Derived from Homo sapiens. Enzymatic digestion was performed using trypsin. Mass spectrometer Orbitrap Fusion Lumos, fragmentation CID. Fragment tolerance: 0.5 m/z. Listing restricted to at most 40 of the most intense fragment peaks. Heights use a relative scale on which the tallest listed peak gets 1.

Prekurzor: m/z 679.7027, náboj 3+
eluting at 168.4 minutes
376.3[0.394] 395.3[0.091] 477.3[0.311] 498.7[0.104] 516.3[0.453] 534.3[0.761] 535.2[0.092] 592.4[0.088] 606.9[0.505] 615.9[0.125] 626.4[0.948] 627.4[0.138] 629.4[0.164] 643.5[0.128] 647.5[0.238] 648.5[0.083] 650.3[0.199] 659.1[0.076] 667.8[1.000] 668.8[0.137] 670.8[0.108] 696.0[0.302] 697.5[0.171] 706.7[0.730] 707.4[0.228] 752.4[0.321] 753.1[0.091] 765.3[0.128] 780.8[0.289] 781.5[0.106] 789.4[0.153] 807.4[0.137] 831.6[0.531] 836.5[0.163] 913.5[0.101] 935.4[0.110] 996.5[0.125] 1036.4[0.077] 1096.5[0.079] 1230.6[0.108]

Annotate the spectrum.
m/z 376.3: y1
m/z 477.3: y2
m/z 534.3: y3
m/z 647.5: y4
m/z 807.4: y5
m/z 706.7: y10^2
m/z 626.4: b4
m/z 836.5: b6
m/z 996.5: b7
m/z 498.7: b7^2
m/z 1230.6: b9
m/z 615.9: b9^2
m/z 696.0: b10^2
m/z 752.4: b11^2
m/z 780.8: b12^2
m/z 831.6: b13^2
m/z 516.3: y3-H2O
m/z 629.4: y4-H2O
m/z 789.4: y5-H2O
m/z 592.4: y8-H2O^2
m/z 697.5: y10-H2O^2
m/z 606.9: b9-H2O^2
m/z 535.2: y3 isotope
m/z 627.4: b4 isotope
m/z 648.5: y4 isotope

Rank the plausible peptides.
[TMT6plex]-ADPIPIC[Carbamidomethyl]SFC[Carbamidomethyl]LGTK[TMT6plex]
Confidence: 99%

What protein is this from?
Histone acetyltransferase KAT6B (KAT6B, Q8WYB5), residues 210 to 223.

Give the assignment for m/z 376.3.
m/z 376.3, ion y1, the last residue (K), charge 1+.

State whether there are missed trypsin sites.
Missed cleavages: none.

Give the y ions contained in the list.
y1, y2, y3, y4, y5 and y10.